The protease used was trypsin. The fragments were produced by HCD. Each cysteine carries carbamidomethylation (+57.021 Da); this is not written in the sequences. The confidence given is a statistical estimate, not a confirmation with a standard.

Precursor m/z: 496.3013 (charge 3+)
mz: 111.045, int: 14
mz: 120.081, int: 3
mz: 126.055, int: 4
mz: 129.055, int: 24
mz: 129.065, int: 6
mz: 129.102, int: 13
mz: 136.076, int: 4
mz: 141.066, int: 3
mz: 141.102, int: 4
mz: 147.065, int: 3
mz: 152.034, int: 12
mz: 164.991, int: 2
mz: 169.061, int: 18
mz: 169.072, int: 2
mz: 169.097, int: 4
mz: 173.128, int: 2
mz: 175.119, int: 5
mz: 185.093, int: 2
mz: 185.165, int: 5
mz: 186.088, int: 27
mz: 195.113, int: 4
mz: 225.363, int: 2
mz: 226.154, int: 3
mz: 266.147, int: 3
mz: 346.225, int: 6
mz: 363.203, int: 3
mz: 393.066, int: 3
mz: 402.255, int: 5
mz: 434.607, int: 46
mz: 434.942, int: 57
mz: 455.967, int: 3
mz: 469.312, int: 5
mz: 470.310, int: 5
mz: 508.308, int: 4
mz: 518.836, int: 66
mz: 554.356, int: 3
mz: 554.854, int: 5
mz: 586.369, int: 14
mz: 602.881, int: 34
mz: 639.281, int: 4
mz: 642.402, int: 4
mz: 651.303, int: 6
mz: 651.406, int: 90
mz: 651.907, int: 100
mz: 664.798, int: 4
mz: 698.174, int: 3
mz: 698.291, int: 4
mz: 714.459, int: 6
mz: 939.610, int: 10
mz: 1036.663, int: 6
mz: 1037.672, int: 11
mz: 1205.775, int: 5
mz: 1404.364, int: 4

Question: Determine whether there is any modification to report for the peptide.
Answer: The answer is no.

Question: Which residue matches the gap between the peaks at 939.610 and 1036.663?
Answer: For a gap of 97.053, the match is proline (P), with residue mass 97.053.

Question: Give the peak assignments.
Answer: 175.119 (y1), 586.369 (y5), 714.459 (y6), 939.610 (y8), 470.310 (y8^2), 1036.663 (y9), 518.836 (y9^2), 554.356 (y10^2), 602.881 (y11^2), 402.255 (y11^3), 651.406 (y12^2), 434.607 (y12^3), 186.088 (b2), 169.061 (b2-NH3), 141.102 (internal-PA-CO), 169.097 (internal-PA), 195.113 (internal-PP), 226.154 (internal-PK), 363.203 (internal-PPAP), 434.942 (y12^3 isotope), 651.907 (y12^2 isotope)

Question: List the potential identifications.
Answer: GQPPAPPKKGLLQR - near certain, 99%